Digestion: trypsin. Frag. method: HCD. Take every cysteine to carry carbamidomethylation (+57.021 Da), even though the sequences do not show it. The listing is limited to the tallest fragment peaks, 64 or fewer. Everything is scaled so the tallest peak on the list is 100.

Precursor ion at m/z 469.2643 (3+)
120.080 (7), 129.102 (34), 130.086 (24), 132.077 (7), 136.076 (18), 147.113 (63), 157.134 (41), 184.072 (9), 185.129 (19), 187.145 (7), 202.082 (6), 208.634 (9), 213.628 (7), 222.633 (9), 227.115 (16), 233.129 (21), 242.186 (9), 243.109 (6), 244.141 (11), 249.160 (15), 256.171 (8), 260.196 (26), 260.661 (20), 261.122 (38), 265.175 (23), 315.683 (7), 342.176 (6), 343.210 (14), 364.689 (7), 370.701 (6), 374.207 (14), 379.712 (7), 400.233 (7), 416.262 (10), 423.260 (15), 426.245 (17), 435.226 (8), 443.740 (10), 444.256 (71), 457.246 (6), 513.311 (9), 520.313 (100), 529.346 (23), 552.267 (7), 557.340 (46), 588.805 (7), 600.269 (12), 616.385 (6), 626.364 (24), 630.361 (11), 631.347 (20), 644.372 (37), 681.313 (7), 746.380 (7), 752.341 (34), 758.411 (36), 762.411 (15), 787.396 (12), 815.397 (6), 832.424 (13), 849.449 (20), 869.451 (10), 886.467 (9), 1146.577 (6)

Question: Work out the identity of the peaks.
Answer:
m/z 129.102: y1-H2O+
m/z 130.086: y1-NH3+
m/z 136.076: immonium Y
m/z 147.113: y1+
m/z 184.072: internal-SN-H2O
m/z 202.082: internal-SN
m/z 213.628: b4-H2O++
m/z 222.633: b4++
m/z 227.115: b2-NH3+
m/z 233.129: internal-PY-CO
m/z 242.186: y2-H2O+
m/z 243.109: internal-NQ
m/z 244.141: b2+
m/z 260.196: y2+
m/z 260.661: y4++
m/z 261.122: internal-PY
m/z 343.210: b3+
m/z 370.701: b7-H2O++
m/z 374.207: internal-PYI
m/z 379.712: b7++
m/z 416.262: a4+
m/z 423.260: y3+
m/z 426.245: b4-H2O+
m/z 435.226: b8-NH3++
m/z 443.740: b8++
m/z 444.256: b4+
m/z 520.313: y4+
m/z 529.346: a5+
m/z 557.340: b5+
m/z 626.364: b6-H2O+
m/z 631.347: y5-NH3+
m/z 644.372: b6+
m/z 758.411: b7+
m/z 762.411: y6+
m/z 832.424: y7-NH3+
m/z 849.449: y7+
m/z 869.451: b8-NH3+
m/z 886.467: b8+
m/z 1146.577: b10+

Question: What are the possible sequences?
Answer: SRVTLSNQPYIK
Estimated confidence: 99%